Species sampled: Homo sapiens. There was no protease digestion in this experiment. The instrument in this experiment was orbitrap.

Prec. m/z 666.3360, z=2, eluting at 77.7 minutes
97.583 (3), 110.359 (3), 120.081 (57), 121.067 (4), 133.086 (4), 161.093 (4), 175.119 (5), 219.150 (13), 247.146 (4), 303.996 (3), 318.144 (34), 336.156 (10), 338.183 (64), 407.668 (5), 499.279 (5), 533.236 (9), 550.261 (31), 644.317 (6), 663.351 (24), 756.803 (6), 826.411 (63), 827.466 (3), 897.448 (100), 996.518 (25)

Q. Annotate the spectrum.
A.
m/z 175.119: y1
m/z 338.183: y2
m/z 550.261: y4
m/z 663.351: y5
m/z 826.411: y6
m/z 897.448: y7
m/z 996.518: y8
m/z 336.156: b3
m/z 533.236: y4-NH3
m/z 318.144: b3-H2O
m/z 161.093: a2
m/z 219.150: internal-FV-CO
m/z 247.146: internal-FV
m/z 120.081: imm. F

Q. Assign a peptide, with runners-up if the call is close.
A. STFVAYLPDYR
Assignment confidence: high, 99%